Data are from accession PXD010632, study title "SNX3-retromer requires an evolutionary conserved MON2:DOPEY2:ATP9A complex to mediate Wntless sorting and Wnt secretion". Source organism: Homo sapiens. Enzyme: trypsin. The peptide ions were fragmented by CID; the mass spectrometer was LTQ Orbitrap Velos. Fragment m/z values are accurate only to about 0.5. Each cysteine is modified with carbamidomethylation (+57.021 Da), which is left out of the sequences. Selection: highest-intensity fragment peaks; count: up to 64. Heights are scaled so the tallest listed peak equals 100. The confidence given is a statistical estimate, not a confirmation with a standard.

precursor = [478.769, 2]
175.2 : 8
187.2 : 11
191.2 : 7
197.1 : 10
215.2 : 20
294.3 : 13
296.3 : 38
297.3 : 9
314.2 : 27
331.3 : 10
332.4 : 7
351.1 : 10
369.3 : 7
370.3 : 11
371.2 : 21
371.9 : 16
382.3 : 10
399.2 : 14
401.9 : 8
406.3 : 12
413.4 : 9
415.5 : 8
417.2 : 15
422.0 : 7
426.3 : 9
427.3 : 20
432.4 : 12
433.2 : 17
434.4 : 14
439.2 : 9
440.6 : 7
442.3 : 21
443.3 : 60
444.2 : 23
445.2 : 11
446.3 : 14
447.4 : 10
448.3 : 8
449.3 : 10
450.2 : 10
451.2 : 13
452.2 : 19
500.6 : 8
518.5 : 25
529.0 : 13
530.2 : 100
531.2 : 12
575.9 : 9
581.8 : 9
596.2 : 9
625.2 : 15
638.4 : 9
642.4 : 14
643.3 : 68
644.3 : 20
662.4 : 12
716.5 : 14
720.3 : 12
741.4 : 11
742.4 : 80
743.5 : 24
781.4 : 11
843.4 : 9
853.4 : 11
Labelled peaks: 187.2 a2, 197.1 b2-H2O, 215.2 b2, 296.3 b3-H2O, 314.2 y2 or b3, 426.3 y3-NH3, 427.3 b4, 443.3 y3, 444.2 y3 isotope, 530.2 y4, 531.2 y4 isotope, 643.3 y5, 644.3 y5 isotope, 742.4 y6, 743.5 y6 isotope, 843.4 y7
Suggested sequence: LTVLSEER[Label:13C(6)15N(4)] (almost certain)
PTMs: a heavy SILAC label on R8
Elemental formula: C34[13C]6H71N7[15N]4O15
Intensity explained: 49%
Bonds covered: 5 of 7
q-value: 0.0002
Protein match: Spectrin alpha chain, non-erythrocytic 1 (SPTAN1, Q13813)
Protein positions: 442-449
Taxon: Homo sapiens
Order not fixed by the main ion series: E6-R8